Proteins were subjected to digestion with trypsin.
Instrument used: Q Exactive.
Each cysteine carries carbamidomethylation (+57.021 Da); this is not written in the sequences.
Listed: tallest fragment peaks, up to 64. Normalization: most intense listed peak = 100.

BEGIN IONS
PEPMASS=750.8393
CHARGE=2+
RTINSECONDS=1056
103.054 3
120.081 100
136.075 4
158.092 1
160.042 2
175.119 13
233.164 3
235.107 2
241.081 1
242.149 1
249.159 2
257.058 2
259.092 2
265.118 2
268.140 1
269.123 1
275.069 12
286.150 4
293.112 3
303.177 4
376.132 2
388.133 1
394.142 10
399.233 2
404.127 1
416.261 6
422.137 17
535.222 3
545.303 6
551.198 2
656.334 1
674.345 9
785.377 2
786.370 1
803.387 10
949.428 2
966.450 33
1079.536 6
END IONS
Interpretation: [Formyl]-MDFIYEEELQR - fairly confident, 90%
Modified residues: formylation on the N-terminus | Elemental formula: C66H97N15O23S | Error: +2.5 ppm | Share of listed intensity explained: 95% | Bonds covered: 10 of 10 | Order not shown by the fragments: none
Marked peaks: 120.081 = immonium F; 136.075 = immonium Y; 158.092 = y1-NH3; 160.042 = b1; 175.119 = y1; 241.081 = internal EE-H2O; 242.149 = internal LQ; 257.058 = b2-H2O; 259.092 = internal EE; 265.118 = internal YE-CO; 275.069 = b2; 286.150 = y2-NH3; 293.112 = internal YE; 303.177 = y2; 388.133 = internal EEE; 394.142 = a3; 399.233 = y3-NH3; 404.127 = b3-H2O; 416.261 = y3; 422.137 = b3; 535.222 = b4; 545.303 = y4; 551.198 = internal YEEE; 656.334 = y5-H2O; 674.345 = y5; 785.377 = y6-H2O; 803.387 = y6; 949.428 = y7-NH3; 966.450 = y7; 1079.536 = y8